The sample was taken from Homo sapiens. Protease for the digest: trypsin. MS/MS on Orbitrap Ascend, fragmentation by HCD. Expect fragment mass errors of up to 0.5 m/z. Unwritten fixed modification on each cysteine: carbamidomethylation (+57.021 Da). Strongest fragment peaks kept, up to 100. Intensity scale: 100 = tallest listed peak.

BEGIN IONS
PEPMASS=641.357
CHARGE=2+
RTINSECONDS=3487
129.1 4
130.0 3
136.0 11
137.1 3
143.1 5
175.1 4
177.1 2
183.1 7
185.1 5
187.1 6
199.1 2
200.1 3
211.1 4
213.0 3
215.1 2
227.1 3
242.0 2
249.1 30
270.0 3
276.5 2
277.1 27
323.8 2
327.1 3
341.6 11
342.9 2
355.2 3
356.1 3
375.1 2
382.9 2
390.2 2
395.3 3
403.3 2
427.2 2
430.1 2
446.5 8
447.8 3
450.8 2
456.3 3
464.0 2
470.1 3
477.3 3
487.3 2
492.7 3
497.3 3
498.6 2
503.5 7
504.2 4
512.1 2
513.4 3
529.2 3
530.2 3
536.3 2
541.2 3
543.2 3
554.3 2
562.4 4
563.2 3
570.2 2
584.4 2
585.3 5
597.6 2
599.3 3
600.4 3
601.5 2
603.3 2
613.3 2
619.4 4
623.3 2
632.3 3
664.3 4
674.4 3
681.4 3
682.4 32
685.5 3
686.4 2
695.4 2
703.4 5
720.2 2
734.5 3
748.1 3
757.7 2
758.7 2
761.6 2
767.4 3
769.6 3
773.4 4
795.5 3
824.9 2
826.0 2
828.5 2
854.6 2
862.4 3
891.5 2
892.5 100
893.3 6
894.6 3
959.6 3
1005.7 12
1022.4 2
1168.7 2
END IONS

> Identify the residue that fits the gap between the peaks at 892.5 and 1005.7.
They sit 113.2 apart, and that matches leucine or isoleucine (L/I) (residue mass 113.1).

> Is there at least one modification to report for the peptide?
Yes, it is modified: a heavy SILAC label on R11.

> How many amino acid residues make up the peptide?
11 residues long.

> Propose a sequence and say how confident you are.
IYIPLPEEAAR(+10.01) - firm

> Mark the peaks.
{"y1": 185.1, "y4": 456.3, "y6": 682.4, "y6^2+": 341.6, "y7": 795.5, "y8": 892.5, "y8^2+": 446.5, "y9": 1005.7, "y10": 1168.7, "b2": 277.1, "b3": 390.2, "b4": 487.3, "a2": 249.1, "Imm-Y": 136.0}

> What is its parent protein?
Vacuolar protein sorting-associated protein 4A (VPS4A, Q9UN37), residues 289 to 299.